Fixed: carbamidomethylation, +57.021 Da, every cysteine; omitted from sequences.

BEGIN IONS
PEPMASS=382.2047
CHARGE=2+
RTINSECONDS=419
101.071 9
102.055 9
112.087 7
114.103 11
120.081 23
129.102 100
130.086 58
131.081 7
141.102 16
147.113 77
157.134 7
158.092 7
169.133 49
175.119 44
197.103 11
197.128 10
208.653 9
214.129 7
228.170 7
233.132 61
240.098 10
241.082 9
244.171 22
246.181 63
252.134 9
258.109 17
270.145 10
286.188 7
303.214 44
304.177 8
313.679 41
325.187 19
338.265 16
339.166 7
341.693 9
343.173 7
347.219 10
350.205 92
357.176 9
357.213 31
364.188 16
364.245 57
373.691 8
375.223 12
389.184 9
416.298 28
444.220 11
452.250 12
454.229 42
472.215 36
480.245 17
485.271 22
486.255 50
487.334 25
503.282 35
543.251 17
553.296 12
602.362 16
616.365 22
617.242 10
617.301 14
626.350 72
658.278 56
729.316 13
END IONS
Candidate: TGVVEMK [uncertain]
Observed mass: 762.395 Da
Peak identities: [(102.06, "imm E"), (129.10, "y(1)-18"), (130.09, "y(1)-17"), (131.08, "a(2)"), (147.11, "y(1)"), (357.21, "b(4)"), (373.69, "p-17^2"), (389.18, "y(3)-18"), (486.26, "b(5)"), (617.30, "b(6)")]

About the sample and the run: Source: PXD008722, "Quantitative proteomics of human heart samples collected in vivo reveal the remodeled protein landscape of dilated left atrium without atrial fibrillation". Species of origin: Homo sapiens. Sample conditions: material: right atrium biopsy; clinical group: mitral valve regurgitation; fraction: 7. Proteins were subjected to digestion with trypsin. These are HCD spectra acquired on Q Exactive.